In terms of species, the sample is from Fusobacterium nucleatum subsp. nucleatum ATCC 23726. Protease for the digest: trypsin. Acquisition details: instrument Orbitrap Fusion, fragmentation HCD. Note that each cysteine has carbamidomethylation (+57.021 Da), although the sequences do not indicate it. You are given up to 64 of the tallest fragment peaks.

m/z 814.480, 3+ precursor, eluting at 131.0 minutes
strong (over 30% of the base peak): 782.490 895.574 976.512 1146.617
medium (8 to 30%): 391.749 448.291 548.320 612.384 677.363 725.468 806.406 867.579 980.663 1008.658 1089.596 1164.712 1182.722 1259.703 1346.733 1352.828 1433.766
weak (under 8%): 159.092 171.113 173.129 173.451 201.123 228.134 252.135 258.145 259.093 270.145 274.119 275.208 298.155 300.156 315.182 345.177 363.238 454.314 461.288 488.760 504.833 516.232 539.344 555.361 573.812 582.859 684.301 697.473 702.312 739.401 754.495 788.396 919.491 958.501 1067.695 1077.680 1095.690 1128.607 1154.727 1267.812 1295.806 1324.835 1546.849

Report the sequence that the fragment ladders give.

At charge 3+, a precursor m/z of 814.480 gives a neutral mass of 2440.418 Da.

Reading the y ions from the C-terminus, with water plus a proton (19.018) as the start:
y2 275.208: +256.190 = maybe K + K
y3 461.288: +186.080 = W
y4 548.320: +87.032 = S
y5 677.363: +129.043 = E
y6 806.406: +129.043 = E
y7 919.491: +113.085 = L/I
y8 976.512: +57.021 = G
y9 1089.596: +113.084 = L/I
y10 1146.617: +57.021 = G
y11 1259.703: +113.086 = L/I
y12 1346.733: +87.030 = S
y13 1433.766: +87.033 = S
y14 1546.849: +113.083 = L/I
From: last y ion; to: whole peptide (MH+); difference: 894.58 = unidentified residues

b ladder, read from the N-terminal end, beginning with a proton (1.007):
b ion 454.314: +453.307 = unidentified residues
b ion 555.361: +101.047 = T
b ion 612.384: +57.023 = G
b ion 725.468: +113.084 = L/I
b ion 782.490: +57.022 = G
b ion 895.574: +113.084 = L/I
b ion 1008.658: +113.084 = L/I
b ion 1095.690: +87.032 = S
b ion 1182.722: +87.032 = S
b ion 1295.806: +113.084 = L/I
b ion 1352.828: +57.022 = G

These steps get as far as (453.307 Da)TGLGLLSSLGLGLEESW(256.190 Da), leaving the gaps open. L stands for leucine or isoleucine, which have the same mass.

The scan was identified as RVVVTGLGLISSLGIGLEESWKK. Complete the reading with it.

The gap of 453.307 is RVVV, calculated 453.306.
The gap of 256.190 is KK, calculated 256.190.
Peptide mass: 2440.405 Da (calculated).

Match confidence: 0.99
Peak annotations:
159.092 W immonium
171.113 int(GL)
173.129 int(VT-CO)
201.123 int(VT)
228.134 int(GLG)
258.145 int(VTG)
259.093 int(EE)
274.119 int(SW)
275.208 y2
300.156 int(GLE)
315.182 int(WK)
345.177 int(SSLG)
363.238 b7++
391.749 b8++
448.291 b9++
454.314 b4
461.288 y3
488.760 y8++
504.833 b10++
539.344 b11-H2O++
548.320 y4
555.361 b5
573.812 y10++
582.859 b12-H2O++
612.384 b6
677.363 y5
697.473 a7
725.468 b7
754.495 a8
782.490 b8
788.396 y6-H2O
806.406 y6
867.579 a9
895.574 b9
919.491 y7
958.501 y8-H2O
976.512 y8
980.663 a10
1008.658 b10
1067.695 a11
1077.680 b11-H2O
1089.596 y9
1095.690 b11
1128.607 y10-H2O
1146.617 y10
1154.727 a12
1164.712 b12-H2O
1182.722 b12
1259.703 y11
1267.812 a13
1295.806 b13
1324.835 a14
1346.733 y12
1352.828 b14
1433.766 y13
1546.849 y14